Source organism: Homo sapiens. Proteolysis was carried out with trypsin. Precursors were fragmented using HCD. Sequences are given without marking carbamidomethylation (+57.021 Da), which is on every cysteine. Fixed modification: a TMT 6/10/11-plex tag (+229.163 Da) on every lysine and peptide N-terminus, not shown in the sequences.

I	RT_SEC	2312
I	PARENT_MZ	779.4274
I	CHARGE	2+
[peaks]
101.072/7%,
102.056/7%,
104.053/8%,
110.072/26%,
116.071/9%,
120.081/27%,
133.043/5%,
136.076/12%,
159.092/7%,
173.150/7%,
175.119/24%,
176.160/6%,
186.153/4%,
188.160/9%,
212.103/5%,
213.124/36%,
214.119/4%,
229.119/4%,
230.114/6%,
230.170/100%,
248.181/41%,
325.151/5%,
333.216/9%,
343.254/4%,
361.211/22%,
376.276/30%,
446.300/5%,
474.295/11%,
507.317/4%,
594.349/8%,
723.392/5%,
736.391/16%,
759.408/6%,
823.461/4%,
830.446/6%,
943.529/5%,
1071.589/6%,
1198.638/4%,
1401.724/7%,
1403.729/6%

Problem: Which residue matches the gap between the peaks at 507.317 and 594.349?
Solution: The gap amounts to 87.032; the matching residue is serine (S) at residue mass 87.032.

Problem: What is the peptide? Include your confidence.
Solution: MIFDVESMK
Conf.: confident, 99%

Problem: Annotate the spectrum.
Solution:
* 102.056 = immonium E
* 104.053 = immonium M
* 120.081 = immonium F
* 230.170 = cleaved tag
* 333.216 = a1
* 361.211 = b1
* 376.276 = y1
* 446.300 = a2
* 474.295 = b2
* 507.317 = y2
* 594.349 = y3
* 723.392 = y4
* 736.391 = b4

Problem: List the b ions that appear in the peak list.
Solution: b1, b2 and b4.

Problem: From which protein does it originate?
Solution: Poly [ADP-ribose] polymerase 1 (PARP1, P09874), residues 675 to 683.

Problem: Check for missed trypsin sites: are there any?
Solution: No, none.